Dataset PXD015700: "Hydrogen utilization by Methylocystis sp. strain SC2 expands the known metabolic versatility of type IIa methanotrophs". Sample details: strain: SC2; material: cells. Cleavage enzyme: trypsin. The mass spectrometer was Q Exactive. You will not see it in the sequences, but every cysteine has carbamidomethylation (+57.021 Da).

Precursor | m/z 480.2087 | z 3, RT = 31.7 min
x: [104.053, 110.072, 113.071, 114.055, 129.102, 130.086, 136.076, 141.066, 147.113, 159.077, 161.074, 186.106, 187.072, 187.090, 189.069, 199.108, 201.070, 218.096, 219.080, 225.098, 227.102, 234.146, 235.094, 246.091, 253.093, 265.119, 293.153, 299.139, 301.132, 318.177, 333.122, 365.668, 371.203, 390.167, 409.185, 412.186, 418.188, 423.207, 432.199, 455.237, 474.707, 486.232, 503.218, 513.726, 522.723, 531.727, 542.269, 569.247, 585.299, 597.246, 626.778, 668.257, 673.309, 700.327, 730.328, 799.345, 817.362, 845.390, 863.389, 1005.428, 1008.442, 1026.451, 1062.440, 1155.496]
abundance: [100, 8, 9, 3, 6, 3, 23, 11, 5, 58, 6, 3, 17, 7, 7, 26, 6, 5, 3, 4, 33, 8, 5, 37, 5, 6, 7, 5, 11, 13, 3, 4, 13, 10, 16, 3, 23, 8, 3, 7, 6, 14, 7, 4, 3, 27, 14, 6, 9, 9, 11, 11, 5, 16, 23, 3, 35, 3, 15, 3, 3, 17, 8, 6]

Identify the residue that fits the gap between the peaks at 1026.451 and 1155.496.
Between the peaks lies a gap of 129.045, matching glutamate (E), for which the residue mass is 129.043.

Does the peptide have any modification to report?
None to report.

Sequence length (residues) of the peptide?
Length: 12 residues.

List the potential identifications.
DAPEYYDVDHSK
Estimated confidence: confident
Not ruled out: n/a

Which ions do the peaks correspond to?
110.072 is imm H, 129.102 is y1-H2O, 130.086 is y1-NH3, 136.076 is imm Y, 147.113 is y1, 159.077 is a2, 186.106 is y3²⁺, 187.072 is b2, 234.146 is y2, 293.153 is y5²⁺, 371.203 is y3, 390.167 is int. PEY, 418.188 is y10³⁺, 432.199 is y7²⁺, 486.232 is y4, 513.726 is y8²⁺, 569.247 is y9-H2O²⁺, 585.299 is y5, 626.778 is y10²⁺, 668.257 is int. PEYYD, 700.327 is y6, 863.389 is y7, 1008.442 is y8-H2O, 1026.451 is y8, 1155.496 is y9